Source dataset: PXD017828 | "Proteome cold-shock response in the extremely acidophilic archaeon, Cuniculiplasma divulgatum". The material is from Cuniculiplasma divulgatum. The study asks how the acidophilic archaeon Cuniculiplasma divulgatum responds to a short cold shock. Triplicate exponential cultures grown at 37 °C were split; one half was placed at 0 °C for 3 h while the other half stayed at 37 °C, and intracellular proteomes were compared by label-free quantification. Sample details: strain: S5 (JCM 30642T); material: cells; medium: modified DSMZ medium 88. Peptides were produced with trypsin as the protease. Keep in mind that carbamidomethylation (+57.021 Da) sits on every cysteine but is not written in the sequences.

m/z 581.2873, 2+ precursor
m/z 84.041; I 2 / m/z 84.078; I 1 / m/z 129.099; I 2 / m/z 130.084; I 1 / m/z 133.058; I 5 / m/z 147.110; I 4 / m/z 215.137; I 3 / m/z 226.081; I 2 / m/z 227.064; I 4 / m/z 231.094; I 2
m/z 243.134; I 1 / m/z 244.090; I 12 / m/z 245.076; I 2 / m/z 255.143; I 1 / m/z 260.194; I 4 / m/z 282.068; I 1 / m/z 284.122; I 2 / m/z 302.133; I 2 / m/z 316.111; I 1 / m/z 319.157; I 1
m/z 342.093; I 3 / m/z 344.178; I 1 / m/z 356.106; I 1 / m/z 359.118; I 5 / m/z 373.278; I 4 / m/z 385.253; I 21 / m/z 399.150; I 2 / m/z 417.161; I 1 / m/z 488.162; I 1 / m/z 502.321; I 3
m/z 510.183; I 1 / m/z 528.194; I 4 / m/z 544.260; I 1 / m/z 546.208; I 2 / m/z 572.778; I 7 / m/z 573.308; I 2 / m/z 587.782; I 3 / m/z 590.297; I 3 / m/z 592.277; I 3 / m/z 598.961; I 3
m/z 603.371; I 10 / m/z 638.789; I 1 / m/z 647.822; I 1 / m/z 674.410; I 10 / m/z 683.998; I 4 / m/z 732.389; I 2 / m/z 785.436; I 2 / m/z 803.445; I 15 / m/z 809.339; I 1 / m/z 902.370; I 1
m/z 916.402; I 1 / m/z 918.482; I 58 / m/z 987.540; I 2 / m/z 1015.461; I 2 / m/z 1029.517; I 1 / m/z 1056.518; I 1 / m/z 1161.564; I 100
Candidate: DQDEATELIK - 99%
PTMs: none; Elemental formula: C48H80N12O21; Monoisotopic mass: 1160.5561 Da; Share of listed intensity explained: 78%; Protein: Chaperone protein DnaK (dnaK, A0A1N5UXW8); Location: 537-546; Observed mass: 1160.560 Da
Ion assignments:
ion	m/z
y1	147.110
y2	260.194
y3	373.278
y4	502.321
y5	603.371
y6	674.410
y7	803.445
y8	918.482
b2	244.090
b3	359.118
b4	488.162
b8	902.370
b9	1015.461
y7-H2O	785.436
y9-NH3	1029.517
b2-H2O	226.081
b2-NH3	227.064
b3-NH3	342.093
precursor-NH3^2	572.778
precursor	1161.564
EL-CO internal	215.137
TE internal	231.094
EL internal	243.134
DE internal	245.076
EAT-H2O internal	284.122
EAT internal	302.133
DEA internal	316.111
TEL internal	344.178
DEAT internal	417.161